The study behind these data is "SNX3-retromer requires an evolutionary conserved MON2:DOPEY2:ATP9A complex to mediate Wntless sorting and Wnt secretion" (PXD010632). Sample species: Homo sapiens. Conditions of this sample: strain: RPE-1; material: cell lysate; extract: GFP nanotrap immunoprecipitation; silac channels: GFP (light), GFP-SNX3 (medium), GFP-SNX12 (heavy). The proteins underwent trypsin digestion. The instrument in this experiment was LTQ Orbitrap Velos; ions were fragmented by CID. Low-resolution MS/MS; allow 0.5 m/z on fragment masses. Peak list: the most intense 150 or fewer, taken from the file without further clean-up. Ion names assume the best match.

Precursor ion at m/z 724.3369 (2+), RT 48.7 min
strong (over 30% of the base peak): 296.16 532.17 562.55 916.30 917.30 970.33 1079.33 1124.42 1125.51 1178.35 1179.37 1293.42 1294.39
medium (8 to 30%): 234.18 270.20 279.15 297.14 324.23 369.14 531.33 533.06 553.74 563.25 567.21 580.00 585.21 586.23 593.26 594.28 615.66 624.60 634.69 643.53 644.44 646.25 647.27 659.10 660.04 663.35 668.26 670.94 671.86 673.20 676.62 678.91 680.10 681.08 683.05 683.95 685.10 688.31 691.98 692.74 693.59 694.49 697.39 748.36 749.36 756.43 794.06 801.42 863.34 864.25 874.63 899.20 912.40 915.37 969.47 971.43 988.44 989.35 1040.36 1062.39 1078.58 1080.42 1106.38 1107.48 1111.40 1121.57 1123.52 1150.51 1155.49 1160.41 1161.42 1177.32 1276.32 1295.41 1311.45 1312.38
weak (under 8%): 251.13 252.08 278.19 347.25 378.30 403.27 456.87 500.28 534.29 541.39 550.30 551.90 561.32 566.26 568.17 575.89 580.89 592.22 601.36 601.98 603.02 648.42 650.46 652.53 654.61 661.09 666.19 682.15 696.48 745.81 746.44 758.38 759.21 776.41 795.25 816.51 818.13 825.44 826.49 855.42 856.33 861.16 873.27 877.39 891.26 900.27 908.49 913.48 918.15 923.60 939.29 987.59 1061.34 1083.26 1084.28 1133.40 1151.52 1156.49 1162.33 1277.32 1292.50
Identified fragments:
b(7): 916.30
b(9): 1178.35
y(9): 1124.42
y(4): 532.17
b(10): 1293.42
a(2): 296.16
b(7) M+1: 917.30
b(8): 1079.33
b(10) M+1: 1294.39
b(9) M+1: 1179.37
y(9) M+1: 1125.51
y(9)++: 562.55
y(10)++: 644.44
y(7): 912.40
b(8) M+1: 1080.42
b(9)-NH3: 1161.42
y(4) M+1: 533.06
y(3): 369.14
b(9)-H2O: 1160.41
y(5)++: 324.23
y(7) M+1: 913.48
b(9)-NH3 M+1: 1162.33
b(8)-H2O: 1061.34
Peptide call: C[+57.0215]YPDR[+10.0083]VDYVDK[+8.0142] - 99%
Formula: C50[13C]12H92N10[15N]6O21S
Precursor error: +1.7 ppm
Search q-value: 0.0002
Protein: Vacuolar protein sorting-associated protein 35 (VPS35, Q96QK1)
Neutral mass: 1446.659 Da
Order not fixed by the main ion series: P3-D4, R5-V6